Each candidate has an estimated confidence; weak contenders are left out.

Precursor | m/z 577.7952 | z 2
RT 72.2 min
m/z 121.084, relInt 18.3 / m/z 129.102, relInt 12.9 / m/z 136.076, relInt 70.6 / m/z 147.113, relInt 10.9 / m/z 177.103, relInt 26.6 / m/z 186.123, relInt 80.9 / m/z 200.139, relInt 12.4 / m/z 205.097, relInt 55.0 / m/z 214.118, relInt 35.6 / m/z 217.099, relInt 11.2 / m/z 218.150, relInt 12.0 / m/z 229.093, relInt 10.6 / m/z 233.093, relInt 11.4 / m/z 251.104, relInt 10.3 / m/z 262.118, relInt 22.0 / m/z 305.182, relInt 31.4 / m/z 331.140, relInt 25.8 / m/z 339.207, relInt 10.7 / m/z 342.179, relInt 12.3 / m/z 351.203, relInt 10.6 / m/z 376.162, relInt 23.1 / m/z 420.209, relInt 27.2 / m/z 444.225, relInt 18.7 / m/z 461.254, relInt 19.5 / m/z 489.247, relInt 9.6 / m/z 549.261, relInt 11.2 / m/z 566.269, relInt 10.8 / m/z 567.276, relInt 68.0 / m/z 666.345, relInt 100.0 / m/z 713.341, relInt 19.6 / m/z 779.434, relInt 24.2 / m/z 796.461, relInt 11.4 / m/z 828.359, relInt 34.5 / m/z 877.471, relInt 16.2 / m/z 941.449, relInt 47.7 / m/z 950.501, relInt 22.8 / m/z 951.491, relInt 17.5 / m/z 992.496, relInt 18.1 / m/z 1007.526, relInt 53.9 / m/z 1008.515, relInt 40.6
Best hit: FGGNIVFDSAK [0.99]
Formula: C53H79N13O16 | Calculated mass: 1153.5768 Da | Error: -0.8 ppm | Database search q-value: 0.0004 | Source protein: Voltage-dependent anion-selective channel protein 2 (BV898_09563, A0A1W0WM24) | Taxon: Hypsibius exemplaris | Precursor neutral mass: 1153.576 Da | Order not shown by the fragments: none
Assignments:
m/z 121.084, relInt 18.3, ann n/a / m/z 129.102, relInt 12.9, ann y1-H2O / m/z 136.076, relInt 70.6, ann n/a / m/z 147.113, relInt 10.9, ann y1 / m/z 177.103, relInt 26.6, ann a2 / m/z 186.123, relInt 80.9, ann n/a / m/z 200.139, relInt 12.4, ann y2-H2O / m/z 205.097, relInt 55.0, ann b2 / m/z 214.118, relInt 35.6, ann n/a / m/z 217.099, relInt 11.2, ann n/a / m/z 218.150, relInt 12.0, ann y2 / m/z 229.093, relInt 10.6, ann internal GGN / m/z 233.093, relInt 11.4, ann n/a / m/z 251.104, relInt 10.3, ann n/a / m/z 262.118, relInt 22.0, ann b3 / m/z 305.182, relInt 31.4, ann y3 / m/z 331.140, relInt 25.8, ann n/a / m/z 339.207, relInt 10.7, ann n/a / m/z 342.179, relInt 12.3, ann internal GGNI / m/z 351.203, relInt 10.6, ann n/a / m/z 376.162, relInt 23.1, ann b4 / m/z 420.209, relInt 27.2, ann y4 / m/z 444.225, relInt 18.7, ann n/a / m/z 461.254, relInt 19.5, ann a5 / m/z 489.247, relInt 9.6, ann b5 / m/z 549.261, relInt 11.2, ann y5-H2O / m/z 566.269, relInt 10.8, ann n/a / m/z 567.276, relInt 68.0, ann y5 / m/z 666.345, relInt 100.0, ann y6 / m/z 713.341, relInt 19.6, ann n/a / m/z 779.434, relInt 24.2, ann y7 / m/z 796.461, relInt 11.4, ann n/a / m/z 828.359, relInt 34.5, ann n/a / m/z 877.471, relInt 16.2, ann n/a / m/z 941.449, relInt 47.7, ann n/a / m/z 950.501, relInt 22.8, ann y9 / m/z 951.491, relInt 17.5, ann n/a / m/z 992.496, relInt 18.1, ann n/a / m/z 1007.526, relInt 53.9, ann y10 / m/z 1008.515, relInt 40.6, ann n/a

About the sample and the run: Organisms in this study: Ramazzottius varieornatus and Hypsibius exemplaris. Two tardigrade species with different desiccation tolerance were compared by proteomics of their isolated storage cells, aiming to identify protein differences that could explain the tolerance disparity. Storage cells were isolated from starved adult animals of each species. Conditions of this sample: material: storage cells; treatment: starved 48 h. The proteins underwent trypsin digestion. The measurements used Orbitrap Exploris 480 as the mass spectrometer and HCD for fragmentation.